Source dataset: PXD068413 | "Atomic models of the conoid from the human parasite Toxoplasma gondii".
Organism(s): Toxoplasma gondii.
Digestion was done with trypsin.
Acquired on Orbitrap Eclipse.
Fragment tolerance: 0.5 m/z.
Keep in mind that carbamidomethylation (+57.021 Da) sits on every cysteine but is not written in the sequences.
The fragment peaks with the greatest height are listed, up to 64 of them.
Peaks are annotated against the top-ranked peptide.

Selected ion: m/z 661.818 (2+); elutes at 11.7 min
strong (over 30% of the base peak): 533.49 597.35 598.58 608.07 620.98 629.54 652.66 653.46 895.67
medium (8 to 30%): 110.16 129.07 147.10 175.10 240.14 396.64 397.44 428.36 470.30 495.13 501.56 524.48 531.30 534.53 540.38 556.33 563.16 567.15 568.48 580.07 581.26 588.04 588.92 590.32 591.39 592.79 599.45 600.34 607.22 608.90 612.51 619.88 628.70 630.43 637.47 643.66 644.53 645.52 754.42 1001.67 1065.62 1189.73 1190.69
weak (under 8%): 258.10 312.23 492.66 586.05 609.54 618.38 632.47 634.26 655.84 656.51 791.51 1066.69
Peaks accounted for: 175.10 (y1), 312.23 (y2), 470.30 (y4), 754.42 (y6), 428.36 (y7(2+)), 1065.62 (y9), 533.49 (y9(2+)), 597.35 (y10(2+)), 258.10 (b2), 600.34 (y5-17), 240.14 (b2-18), 652.66 (p-18(2+)), 110.16 (Imm-H), 1066.69 (y9 isotope)
Assignment: EQPLTHM(+15.99)ASHR, probability 99%
Modified residues: oxidation on M7
Theoretical neutral mass: 1321.6197 Da
Share of listed intensity explained: 26%
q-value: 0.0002
Species: Toxoplasma gondii
Residues whose order the peaks leave open: P3-L4, H6-M7, A8-S9